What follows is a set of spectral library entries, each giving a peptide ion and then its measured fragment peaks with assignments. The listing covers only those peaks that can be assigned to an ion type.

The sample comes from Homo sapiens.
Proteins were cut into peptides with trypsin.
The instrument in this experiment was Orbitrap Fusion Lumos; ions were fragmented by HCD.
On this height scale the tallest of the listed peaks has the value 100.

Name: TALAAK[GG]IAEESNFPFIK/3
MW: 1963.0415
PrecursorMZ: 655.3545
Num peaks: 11
173.092 53 b(2)
286.174 29 b(3)
504.318 58 y(4)
651.382 20 y(5)
804.417 20 y(13)^2
852.458 34 y(7)
981.503 33 y(8)
1110.543 48 y(9)
1112.604 19 b(10)
1181.584 100 y(10)
1294.666 56 y(11)
Confidence: 0.99

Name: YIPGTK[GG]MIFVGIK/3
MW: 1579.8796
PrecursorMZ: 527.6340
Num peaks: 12
136.075 60 Imm-Y
147.112 19 y(1)
249.159 100 a(2)
260.198 6 y(2)
277.156 18 b(2)
317.218 17 y(3)
416.290 8 y(4)
563.354 16 y(5)
643.870 8 y(11)-H2O^2
652.874 93 y(11)^2
676.437 11 y(6)
807.478 13 y(7)
Confidence: 0.99

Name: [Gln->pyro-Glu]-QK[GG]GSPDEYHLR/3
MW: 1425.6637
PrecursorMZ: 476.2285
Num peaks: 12
136.075 42 Imm-Y
175.119 60 y(1)
288.202 38 y(2)
294.667 27 y(4)^2
350.181 20 y(5)-H2O^2
425.260 48 y(3)
465.230 100 y(7)^2
498.228 28 b(4)
588.324 43 y(4)
717.363 38 y(5)
832.399 48 y(6)
929.449 56 y(7)
Confidence: 0.99